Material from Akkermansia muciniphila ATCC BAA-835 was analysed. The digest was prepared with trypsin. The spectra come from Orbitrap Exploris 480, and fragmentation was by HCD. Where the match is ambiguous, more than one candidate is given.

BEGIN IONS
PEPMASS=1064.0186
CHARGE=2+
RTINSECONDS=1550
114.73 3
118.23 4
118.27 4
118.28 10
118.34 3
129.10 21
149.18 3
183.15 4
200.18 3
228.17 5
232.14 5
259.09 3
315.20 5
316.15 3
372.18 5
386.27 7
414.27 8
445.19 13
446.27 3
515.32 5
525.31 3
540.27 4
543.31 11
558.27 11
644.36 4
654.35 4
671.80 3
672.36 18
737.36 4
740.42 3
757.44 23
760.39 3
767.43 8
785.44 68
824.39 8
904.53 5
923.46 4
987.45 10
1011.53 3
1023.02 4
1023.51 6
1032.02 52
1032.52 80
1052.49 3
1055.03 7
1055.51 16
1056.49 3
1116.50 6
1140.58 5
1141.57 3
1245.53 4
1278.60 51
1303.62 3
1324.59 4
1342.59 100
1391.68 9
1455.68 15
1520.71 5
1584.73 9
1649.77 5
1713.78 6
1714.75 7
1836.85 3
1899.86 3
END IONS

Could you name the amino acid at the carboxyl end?
That is arginine (R).

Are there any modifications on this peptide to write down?
Yes (oxidation on M15).

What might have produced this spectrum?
{"KVSVEELPEEYSGSM(+15.99)TLGR": 0.99}

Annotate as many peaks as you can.
| m/z | ion |
|---|---|
| 200.18 | a2 |
| 228.17 | b2 |
| 232.14 | y2 |
| 259.09 | EE internal |
| 315.20 | b3 |
| 316.15 | SVE internal |
| 372.18 | EEL internal |
| 386.27 | a4 |
| 414.27 | b4 |
| 445.19 | SVEE internal |
| 446.27 | y4 |
| 515.32 | a5 |
| 525.31 | b5-H2O |
| 543.31 | b5 |
| 644.36 | a6 |
| 654.35 | b6-H2O |
| 671.80 | y12++ |
| 672.36 | b6 |
| 737.36 | y7 |
| 757.44 | a7 |
| 760.39 | y8-CH4SO |
| 767.43 | b7-H2O |
| 785.44 | b7 |
| 824.39 | y8 |
| 923.46 | y9-CH4SO |
| 987.45 | y9 |
| 1011.53 | b9 |
| 1032.02 | prec-CH4SO++ |
| 1032.52 | prec-CH4SO++ 13C |
| 1055.51 | prec-NH3++ |
| 1116.50 | y10 |
| 1140.58 | b10 |
| 1245.53 | y11 |
| 1278.60 | y12-CH4SO |
| 1324.59 | y12-H2O |
| 1342.59 | y12 |
| 1391.68 | y13-CH4SO |
| 1455.68 | y13 |
| 1520.71 | y14-CH4SO |
| 1584.73 | y14 |
| 1649.77 | y15-CH4SO |
| 1713.78 | y15 |
| 1899.86 | y17 |